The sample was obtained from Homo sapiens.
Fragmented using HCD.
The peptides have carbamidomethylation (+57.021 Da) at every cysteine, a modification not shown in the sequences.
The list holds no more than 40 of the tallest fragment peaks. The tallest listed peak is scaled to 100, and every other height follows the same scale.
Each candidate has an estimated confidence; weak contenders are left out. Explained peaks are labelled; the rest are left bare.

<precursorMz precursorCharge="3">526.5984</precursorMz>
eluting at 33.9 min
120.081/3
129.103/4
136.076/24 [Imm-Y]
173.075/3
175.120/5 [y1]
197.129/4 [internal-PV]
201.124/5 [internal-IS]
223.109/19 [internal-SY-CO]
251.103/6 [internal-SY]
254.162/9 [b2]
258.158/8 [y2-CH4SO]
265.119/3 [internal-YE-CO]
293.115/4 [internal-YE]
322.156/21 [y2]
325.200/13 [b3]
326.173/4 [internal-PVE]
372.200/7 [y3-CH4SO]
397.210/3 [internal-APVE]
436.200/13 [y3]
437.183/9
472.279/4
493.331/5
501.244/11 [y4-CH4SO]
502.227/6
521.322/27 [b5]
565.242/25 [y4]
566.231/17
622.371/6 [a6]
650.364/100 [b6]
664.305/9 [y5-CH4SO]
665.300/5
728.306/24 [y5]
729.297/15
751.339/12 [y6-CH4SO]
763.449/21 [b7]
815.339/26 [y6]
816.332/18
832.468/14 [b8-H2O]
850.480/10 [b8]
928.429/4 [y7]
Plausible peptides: {"RPAPVEISYENM(+15.99)R": "99%"}
Mass error: +4.2 ppm
Protein match: Protein tyrosine phosphatase type IVA 2 (PTP4A2, Q12974)
Protein positions: 3-15
Residues the ladder does not order: R1-P2, P4-V5